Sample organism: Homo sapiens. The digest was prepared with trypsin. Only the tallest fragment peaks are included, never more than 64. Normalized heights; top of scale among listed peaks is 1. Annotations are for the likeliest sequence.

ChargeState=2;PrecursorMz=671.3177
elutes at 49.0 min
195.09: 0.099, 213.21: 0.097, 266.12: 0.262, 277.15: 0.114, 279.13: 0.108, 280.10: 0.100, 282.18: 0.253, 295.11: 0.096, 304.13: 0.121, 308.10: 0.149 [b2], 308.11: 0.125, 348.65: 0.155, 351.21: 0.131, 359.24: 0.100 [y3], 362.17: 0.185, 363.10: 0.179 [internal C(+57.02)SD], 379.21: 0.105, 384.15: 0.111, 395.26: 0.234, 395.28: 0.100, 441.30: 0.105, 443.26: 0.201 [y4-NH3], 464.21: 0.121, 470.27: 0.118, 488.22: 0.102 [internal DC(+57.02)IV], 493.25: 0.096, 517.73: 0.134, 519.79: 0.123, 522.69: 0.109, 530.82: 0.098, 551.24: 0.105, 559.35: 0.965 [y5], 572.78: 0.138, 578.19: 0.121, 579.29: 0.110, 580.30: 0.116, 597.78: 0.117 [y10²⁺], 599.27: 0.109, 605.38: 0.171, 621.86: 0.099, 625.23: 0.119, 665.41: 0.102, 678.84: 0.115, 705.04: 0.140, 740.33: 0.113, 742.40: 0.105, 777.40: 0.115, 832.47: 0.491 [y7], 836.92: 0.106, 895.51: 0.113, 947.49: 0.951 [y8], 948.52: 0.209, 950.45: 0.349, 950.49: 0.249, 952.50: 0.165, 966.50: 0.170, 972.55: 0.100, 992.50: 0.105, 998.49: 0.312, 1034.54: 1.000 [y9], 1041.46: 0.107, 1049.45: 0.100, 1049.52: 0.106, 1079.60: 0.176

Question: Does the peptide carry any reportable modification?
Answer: Yes, the peptide is modified: carbamidomethylation on C2 and carbamidomethylation on C5.

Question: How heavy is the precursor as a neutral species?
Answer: M = (m/z − 1.00728) × 2 = 1340.621 Da.

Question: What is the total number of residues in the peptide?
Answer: The peptide is 11 residues long.

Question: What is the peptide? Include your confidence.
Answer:
1. FC(+57.02)SDC(+57.02)IVTALR: confident

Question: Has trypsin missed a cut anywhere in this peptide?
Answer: Missed cleavages: none.